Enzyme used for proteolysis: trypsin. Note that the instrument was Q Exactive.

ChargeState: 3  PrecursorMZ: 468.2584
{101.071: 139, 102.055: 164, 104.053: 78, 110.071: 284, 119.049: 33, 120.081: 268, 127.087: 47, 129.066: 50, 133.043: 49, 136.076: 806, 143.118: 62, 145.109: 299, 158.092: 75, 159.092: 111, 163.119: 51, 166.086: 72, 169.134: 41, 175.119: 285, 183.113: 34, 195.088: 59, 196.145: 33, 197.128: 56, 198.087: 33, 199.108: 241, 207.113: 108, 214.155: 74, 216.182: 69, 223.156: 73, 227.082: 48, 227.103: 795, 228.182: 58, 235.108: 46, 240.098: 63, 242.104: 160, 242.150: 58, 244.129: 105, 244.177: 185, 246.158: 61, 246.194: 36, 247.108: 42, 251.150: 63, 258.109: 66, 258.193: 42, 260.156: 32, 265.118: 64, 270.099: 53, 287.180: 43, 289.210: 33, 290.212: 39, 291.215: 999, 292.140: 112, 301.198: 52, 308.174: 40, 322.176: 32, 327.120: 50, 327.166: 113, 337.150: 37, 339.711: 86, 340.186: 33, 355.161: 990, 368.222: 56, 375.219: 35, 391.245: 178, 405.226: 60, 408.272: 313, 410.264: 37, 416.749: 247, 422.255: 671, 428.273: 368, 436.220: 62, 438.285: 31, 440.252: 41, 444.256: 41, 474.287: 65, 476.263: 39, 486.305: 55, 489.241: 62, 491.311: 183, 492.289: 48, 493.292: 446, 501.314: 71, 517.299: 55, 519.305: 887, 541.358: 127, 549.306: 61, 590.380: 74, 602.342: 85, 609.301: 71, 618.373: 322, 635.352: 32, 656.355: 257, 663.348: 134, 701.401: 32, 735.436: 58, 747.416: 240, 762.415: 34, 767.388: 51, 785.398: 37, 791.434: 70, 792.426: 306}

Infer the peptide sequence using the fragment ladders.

The precursor, m/z 468.2584 with charge state 3+, has neutral mass 1401.753 Da.

From the C-terminus, the y series, with water plus one proton (19.018) as its origin:
y1 291.215: +272.197 = K(+144.10)
y2 422.255: +131.040 = M
y3 493.292: +71.037 = A
y4 656.355: +163.063 = Y
y5 785.398: +129.043 = E
From the last y ion to the whole peptide (MH+): 617.36 = an unassigned stretch

b-ion ladder, read starting at the N-terminus, from a single proton (1.007):
b1 244.177: +243.170 = V with the terminal +144.10
b2 391.245: +147.068 = F
b3 519.305: +128.060 = Q
b4 618.373: +99.068 = V
b5 747.416: +129.043 = E

The sequence assigned to this spectrum is (+144.10)-VFQVEYAMK(+144.10), and its computed mass is 1401.757 Da.

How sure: secure
Peak assignments:
- y1, 291.215
- y2, 422.255
- y3, 493.292
- y4, 656.355
- y5, 785.398
- b1, 244.177
- b2, 391.245
- b3, 519.305
- b4, 618.373
- b5, 747.416
- y2-NH3, 405.226
- y3-NH3, 476.263
- y5-H2O, 767.388
- a1, 216.182
- a3, 491.311
- a4, 590.380
- int. YA-CO, 207.113
- int. YA, 235.108
- immonium Q, 101.071
- immonium E, 102.055
- immonium M, 104.053
- immonium F, 120.081
- immonium Y, 136.076
- tag ion, 145.109